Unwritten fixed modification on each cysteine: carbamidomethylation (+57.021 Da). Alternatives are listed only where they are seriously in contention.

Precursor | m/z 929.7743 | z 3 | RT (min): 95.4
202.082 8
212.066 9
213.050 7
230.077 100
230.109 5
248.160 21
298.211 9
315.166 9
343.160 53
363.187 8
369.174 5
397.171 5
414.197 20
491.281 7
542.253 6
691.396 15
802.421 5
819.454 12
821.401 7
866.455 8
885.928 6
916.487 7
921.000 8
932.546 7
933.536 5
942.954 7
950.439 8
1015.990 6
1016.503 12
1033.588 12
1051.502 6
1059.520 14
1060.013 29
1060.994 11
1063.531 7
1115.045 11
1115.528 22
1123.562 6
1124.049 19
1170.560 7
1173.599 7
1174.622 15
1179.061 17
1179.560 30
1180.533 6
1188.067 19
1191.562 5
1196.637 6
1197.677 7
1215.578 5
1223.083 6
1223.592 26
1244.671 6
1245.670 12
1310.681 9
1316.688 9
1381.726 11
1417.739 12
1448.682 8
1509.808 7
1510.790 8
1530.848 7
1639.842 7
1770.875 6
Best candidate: DNLAQQSFNMEQANYTIQSLKDTK
Posterior probability: 99%
Other candidates: none
PTMs: none; Molecular formula: C118H187N33O43S; Precursor mass error: -6.1 ppm; Bonds covered: 17 of 23; Precursor neutral mass: 2786.301 Da; Order taken from the database: D1-N2, F8-E11, S19-L20, T23-K24
Marked peaks:
202.082 a2
212.066 b2-H2O
213.050 b2-NH3
230.077 b2
248.160 y2
315.166 a3
343.160 b3
363.187 y3
397.171 b4-NH3
414.197 b4
491.281 y4
542.253 b5
691.396 y6
802.421 y7-NH3
819.454 y7
932.546 y8
1015.990 y17²⁺
1033.588 y9
1059.520 y18²⁺
1060.013 y18²⁺ M+1
1179.061 y20-NH3²⁺
1179.560 y20-NH3²⁺ M+1
1196.637 y10
1223.083 y21²⁺
1310.681 y11
1381.726 y12
1509.808 y13

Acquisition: This sample is of Cricetulus griseus origin. Peptides were generated by digestion with trypsin. The instrument was Orbitrap Eclipse, and the fragmentation method was HCD.